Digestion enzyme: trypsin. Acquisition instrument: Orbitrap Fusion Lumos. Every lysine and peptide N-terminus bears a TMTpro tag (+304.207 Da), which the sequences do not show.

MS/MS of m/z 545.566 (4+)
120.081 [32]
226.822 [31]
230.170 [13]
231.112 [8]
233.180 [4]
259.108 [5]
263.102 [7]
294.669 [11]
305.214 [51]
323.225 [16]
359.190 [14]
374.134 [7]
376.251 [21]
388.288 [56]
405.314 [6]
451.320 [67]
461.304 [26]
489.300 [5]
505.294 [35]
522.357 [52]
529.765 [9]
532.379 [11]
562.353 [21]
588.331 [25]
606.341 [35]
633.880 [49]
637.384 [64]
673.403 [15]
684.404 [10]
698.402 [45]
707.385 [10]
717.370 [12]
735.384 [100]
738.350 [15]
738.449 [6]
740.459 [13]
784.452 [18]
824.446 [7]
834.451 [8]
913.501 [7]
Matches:
  AETEVKEFDAK (confidence 99%)
Formula: C79[13C]21H162N16[15N]6O30 | Calculated mass: 2178.2354 Da | Intensity explained: 73% | Cleavages seen: 10 of 10 | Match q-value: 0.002 | Protein: Putative membrane protein (yvqG, Q6MHB4) | Position in protein: 24-34 | Precursor neutral mass: 2178.235 Da | Order not fixed by the main ion series: none
Fragment annotation: b4 735.384, y1 451.320, y3 637.384, y2 522.357, intact tag 305.214, b6(2+) 633.880, b7(2+) 698.402, b2 505.294, b3 606.341, immonium F 120.081, b3-18 588.331, int KE 562.353, b1 376.251, y4 784.452, y6(2+) 673.403, b4-18 717.370, int VK 532.379, a4 707.385, b5 834.451, int KEFD 824.446, y5 913.501, int FD 263.102